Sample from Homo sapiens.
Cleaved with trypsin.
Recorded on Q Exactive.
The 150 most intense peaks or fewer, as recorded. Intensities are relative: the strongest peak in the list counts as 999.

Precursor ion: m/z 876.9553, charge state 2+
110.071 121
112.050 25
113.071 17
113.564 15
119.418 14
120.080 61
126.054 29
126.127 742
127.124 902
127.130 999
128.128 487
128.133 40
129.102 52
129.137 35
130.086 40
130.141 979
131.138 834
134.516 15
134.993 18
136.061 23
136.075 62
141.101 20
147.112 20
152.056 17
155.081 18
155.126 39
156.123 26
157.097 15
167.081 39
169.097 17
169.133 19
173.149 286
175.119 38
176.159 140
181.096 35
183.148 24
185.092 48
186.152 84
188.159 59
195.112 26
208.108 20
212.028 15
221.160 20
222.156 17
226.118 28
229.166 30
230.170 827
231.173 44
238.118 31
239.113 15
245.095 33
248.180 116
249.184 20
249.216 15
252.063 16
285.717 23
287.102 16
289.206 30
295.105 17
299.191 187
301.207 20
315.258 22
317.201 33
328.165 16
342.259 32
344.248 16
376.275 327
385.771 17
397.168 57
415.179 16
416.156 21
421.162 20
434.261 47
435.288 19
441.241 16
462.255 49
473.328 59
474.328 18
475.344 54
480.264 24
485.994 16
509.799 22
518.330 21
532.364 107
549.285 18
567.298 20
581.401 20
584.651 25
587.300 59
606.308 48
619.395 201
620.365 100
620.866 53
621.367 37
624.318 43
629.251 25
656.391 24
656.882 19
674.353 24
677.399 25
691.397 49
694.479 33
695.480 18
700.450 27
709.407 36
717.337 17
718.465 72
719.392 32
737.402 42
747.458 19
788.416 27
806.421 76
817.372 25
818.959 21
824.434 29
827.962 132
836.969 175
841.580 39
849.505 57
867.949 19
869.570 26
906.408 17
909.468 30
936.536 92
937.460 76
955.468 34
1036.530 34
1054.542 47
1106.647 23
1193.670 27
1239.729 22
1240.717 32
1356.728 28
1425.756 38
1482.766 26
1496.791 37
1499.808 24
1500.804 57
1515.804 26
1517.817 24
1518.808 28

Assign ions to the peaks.
y1 +K(tmt) (376.275), y2 +V (475.344), y3 +G (532.364), y4 +S (619.395), y5 +V (718.465), y6 +M (849.505), y7 +S (936.536), y9 +GL (1106.647), y10 +S (1193.670), y11 +Y (1356.728), b1 +(tmt)-S(ph) (397.168), b5 (817.372), y5-H2O (700.450), b2-H3PO4 (462.255), b3-H3PO4 (549.285), b3-H2O (629.251), b4-H3PO4 (606.308), b5-H3PO4 (719.392), b6-H3PO4 (806.421), b7-H3PO4 (937.460), b8-H3PO4 (1036.530), precursor-H3PO4^2 (827.962), precursor-H2O^2 (867.949), imm Y (136.075), intact tag (230.170), reporter ion (126.127), reporter ion (127.124), reporter ion (127.130), reporter ion (128.128), reporter ion (128.133), reporter ion (129.137), reporter ion (130.141), reporter ion (131.138), intact tag isotope (231.173)

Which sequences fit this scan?
- (tmt)-S(ph)YSGLSMVSGVK(tmt) | strong

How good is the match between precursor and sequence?
The error is +1.5 ppm relative to the theoretical m/z of 876.9540.